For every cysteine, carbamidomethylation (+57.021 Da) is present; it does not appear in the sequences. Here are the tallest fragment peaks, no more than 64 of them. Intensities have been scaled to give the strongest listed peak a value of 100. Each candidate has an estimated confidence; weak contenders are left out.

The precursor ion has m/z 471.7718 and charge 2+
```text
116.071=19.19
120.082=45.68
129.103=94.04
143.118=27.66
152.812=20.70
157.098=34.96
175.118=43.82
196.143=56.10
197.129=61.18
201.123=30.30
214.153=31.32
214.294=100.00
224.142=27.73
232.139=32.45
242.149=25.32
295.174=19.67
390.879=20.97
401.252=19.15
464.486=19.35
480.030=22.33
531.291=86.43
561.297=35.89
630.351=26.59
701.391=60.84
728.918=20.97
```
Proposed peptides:
* QLAVAVEGR, 99%
Formula: C40H71N13O13; Matched intensity: 36%; Protein: Alanine--tRNA ligase (alaS, P9WFW7); Position in protein: 860-868; Precursor neutral mass: 941.529 Da; Stretches of unproven order: Q1-L2, A5-E7
Marked peaks: [(531.291, "y5"), (701.391, "y7"), (175.118, "y1"), (232.139, "y2"), (214.153, "a2"), (224.142, "b2-H2O"), (630.351, "y6"), (242.149, "b2"), (295.174, "b3-H2O")]

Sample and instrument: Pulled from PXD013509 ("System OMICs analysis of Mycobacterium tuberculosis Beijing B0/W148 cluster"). The sample was sourced from Mycobacterium tuberculosis. The sample: material: cells; medium: Middlebrook 7H9 with OADC; extract: whole-cell lysate, in-gel trypsin digest. Enzyme used for proteolysis: trypsin. Analysis was carried out on Q Exactive.